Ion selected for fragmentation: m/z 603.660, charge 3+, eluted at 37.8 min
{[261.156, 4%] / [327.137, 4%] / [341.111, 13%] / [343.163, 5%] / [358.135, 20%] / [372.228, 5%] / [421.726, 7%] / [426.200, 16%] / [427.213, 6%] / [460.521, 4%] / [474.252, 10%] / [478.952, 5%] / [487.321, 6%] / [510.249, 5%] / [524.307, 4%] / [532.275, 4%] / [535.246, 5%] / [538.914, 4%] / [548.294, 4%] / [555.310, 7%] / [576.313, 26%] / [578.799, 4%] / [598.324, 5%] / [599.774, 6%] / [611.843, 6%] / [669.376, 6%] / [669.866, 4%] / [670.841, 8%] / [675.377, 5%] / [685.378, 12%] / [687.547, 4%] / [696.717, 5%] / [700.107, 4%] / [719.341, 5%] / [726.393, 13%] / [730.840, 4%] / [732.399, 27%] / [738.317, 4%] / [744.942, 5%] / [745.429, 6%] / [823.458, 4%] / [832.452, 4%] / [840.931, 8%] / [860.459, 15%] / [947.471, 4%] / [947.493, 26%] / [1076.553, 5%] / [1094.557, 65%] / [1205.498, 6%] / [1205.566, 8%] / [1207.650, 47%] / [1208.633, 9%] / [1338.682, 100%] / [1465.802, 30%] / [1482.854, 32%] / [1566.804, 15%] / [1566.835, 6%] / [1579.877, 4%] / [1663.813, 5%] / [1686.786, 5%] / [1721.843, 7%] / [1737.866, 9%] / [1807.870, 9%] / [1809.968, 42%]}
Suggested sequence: YYLFLNKENHLLNK 0.90
Elemental formula: C86H129N21O22
Monoisotopic mass: 1807.9621 Da
Share of listed intensity explained: 14%
Bond coverage: 7 of 13
From protein: DUF4292 domain-containing protein (D1632_00770, A0A3M7LE92)
Position in protein: 152-165
Protein's organism: Chryseobacterium nematophagum
Stretches of unproven order: N6-H10, N13-K14
Assigned peaks:
  261.156 y2
  327.137 b2
  487.321 y4
  555.310 y9^2+
  611.843 y10^2+
  685.378 y11^2+
  823.458 y13^2+
  1465.802 y12-NH3
  1482.854 y12
Another precursor seems to contribute: AGNDIMLFSQGVSEGKR (3+), giving b4 358.135, y5 576.313, y6 675.377, y7 732.399, y8 860.459, y9 947.493, y10 1094.557, y11 1207.650, y12 1338.682, y14 1566.804, y16 1737.866

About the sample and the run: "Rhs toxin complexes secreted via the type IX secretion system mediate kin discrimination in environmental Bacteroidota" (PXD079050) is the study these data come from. This one is from Chryseobacterium nematophagum. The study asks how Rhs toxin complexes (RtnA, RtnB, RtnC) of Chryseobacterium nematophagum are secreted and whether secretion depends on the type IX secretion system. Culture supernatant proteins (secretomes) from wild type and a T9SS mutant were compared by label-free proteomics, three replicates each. Conditions of this sample: material: culture supernatant (secreted proteins); time: overnight culture; extract: TCA precipitation. Digestion was done with trypsin. Note that the instrument was timsTOF HT.